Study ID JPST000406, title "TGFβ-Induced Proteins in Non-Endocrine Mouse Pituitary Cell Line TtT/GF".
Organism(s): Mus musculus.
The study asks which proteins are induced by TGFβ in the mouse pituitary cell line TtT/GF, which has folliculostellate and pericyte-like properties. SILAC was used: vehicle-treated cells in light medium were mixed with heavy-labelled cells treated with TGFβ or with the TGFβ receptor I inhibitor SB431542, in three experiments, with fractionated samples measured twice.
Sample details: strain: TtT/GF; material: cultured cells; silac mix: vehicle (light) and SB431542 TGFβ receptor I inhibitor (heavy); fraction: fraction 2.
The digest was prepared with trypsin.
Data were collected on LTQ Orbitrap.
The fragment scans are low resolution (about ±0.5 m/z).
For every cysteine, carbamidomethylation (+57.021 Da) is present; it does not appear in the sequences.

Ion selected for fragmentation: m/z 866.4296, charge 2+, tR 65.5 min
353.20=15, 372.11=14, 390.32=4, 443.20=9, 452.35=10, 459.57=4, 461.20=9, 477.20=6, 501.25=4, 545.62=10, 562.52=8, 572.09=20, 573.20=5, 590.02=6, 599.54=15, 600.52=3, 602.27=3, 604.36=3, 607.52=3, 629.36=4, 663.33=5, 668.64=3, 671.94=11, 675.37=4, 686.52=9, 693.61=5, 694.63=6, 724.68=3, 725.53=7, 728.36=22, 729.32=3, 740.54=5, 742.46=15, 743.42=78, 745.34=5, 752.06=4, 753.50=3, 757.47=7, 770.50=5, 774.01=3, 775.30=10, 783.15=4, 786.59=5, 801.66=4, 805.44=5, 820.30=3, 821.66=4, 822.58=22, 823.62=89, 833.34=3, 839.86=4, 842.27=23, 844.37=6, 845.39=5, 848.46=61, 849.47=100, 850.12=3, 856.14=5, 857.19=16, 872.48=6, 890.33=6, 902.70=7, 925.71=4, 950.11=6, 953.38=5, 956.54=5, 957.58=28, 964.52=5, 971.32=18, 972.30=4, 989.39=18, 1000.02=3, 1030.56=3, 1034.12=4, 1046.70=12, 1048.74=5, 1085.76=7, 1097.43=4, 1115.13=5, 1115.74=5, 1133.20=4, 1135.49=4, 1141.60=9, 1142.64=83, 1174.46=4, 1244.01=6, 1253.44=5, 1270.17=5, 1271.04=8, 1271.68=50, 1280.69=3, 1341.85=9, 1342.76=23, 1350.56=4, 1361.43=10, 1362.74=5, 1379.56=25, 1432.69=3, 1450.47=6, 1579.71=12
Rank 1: EFLAEGQDVGSFVAEK[Label:13C(6)]
Chance of being right: 99%
Not ruled out: -
Formula: C71[13C]6H116N18O27 | Calculated mass: 1730.8459 Da | Matched intensity: 47% | Cleavages seen: 13 of 15 | Organism: Mus musculus | Precursor neutral mass: 1730.845 Da | Order not shown by the fragments: E1-F2, A14-E15
Explained peaks: 353.20 y3+ | 452.35 y4+ | 599.54 y5+ | 686.52 y6+ | 743.42 y7+ | 957.58 y9+ | 1085.76 y10+ | 1142.64 y11+ | 1271.68 y12+ | 1342.76 y13+ | 671.94 y13++ | 728.36 y14++ | 390.32 b3+ | 461.20 b4+ | 775.30 b7+ | 890.33 b8+ | 989.39 b9+ | 1046.70 b10+ | 1280.69 b12+ | 1379.56 b13+ | 1579.71 b15+ | 725.53 y7-H2O+ | 372.11 b3-H2O+ | 443.20 b4-H2O+ | 629.36 b6-H2O+ | 757.47 b7-H2O+ | 872.48 b8-H2O+ | 971.32 b9-H2O+ | 1362.74 b13-NH3+ | 1432.69 b14-H2O+ | 572.09 y11++ or b5-H2O+ | 600.52 y5+ M+1 | 972.30 b9-H2O+ M+1